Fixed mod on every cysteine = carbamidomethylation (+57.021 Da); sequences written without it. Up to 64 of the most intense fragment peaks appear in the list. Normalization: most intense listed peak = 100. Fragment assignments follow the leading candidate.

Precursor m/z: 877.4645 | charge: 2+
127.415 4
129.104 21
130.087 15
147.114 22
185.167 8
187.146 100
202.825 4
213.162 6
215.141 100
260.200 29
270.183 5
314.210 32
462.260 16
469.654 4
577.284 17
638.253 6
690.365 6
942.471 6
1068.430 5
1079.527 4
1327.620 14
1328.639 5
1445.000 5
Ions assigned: 147.114 is y1 +K, 260.200 is y2 +L, 462.260 is y4 +SD, 577.284 is y5 +N(deam), 690.365 is y6 +I, 942.471 is y8 +HD, 1327.620 is y12, 215.141 is b2 +TI, 314.210 is b3 +V, 129.104 is y1-H2O, 130.087 is y1-NH3, 187.146 is a2, 185.167 is int(IV-CO), 213.162 is int(IV), 270.183 is int(VLG), 1328.639 is y12 13C
Peptide candidates:
- TIVLGVNDHDIN(deam)SDLK	99%
Mods: deamidation on N12
Elemental formula: C75H124N20O28
Calculated mass: 1752.8894 Da
Mass error: +14.3 ppm
Share of listed intensity explained: 93%
Bonds covered: 9 of 15
Precursor neutral mass: 1752.914 Da

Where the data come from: The specimen is from Borreliella burgdorferi. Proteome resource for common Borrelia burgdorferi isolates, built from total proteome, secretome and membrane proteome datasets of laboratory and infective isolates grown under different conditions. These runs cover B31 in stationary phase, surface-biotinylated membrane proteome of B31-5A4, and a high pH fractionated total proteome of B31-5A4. Experimental condition: strain: B31; time: stationary phase; method: Q Exactive.